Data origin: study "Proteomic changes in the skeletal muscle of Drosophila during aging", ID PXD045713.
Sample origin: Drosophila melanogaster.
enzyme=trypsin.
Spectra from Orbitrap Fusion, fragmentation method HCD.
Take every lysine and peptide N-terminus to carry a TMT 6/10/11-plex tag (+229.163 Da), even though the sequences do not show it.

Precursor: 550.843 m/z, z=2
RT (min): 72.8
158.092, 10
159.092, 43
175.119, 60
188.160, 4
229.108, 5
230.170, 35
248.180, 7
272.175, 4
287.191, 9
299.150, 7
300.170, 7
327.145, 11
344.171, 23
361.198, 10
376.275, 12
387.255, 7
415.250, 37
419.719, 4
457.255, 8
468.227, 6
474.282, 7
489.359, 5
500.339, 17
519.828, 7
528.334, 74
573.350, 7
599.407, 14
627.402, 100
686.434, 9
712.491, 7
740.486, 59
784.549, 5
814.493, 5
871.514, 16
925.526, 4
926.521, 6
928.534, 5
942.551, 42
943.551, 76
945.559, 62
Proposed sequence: GQLVLWR
Assignment confidence: confident, 99%
Mods: only the fixed ones | Chemical formula: C49[13C]4H86N13[15N]O11 | Calculated mass: 1099.6705 Da | Share of listed intensity explained: 66% | Bonds covered: 6 of 6 | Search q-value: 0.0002 | Neutral mass: 1099.671 Da | Stretches of unproven order: none
Fragment annotation: 158.092 [y1-NH3] | 159.092 [W immonium] | 175.119 [y1] | 230.170 [intact tag] | 272.175 [internal LW-CO] | 287.191 [b1] | 300.170 [internal LW] | 344.171 [y2-NH3] | 361.198 [y2] | 387.255 [a2] | 415.250 [b2] | 457.255 [y3-NH3] | 474.282 [y3] | 500.339 [a3] | 528.334 [b3] | 573.350 [y4] | 599.407 [a4] | 627.402 [b4] | 686.434 [y5] | 712.491 [a5] | 740.486 [b5] | 814.493 [y6]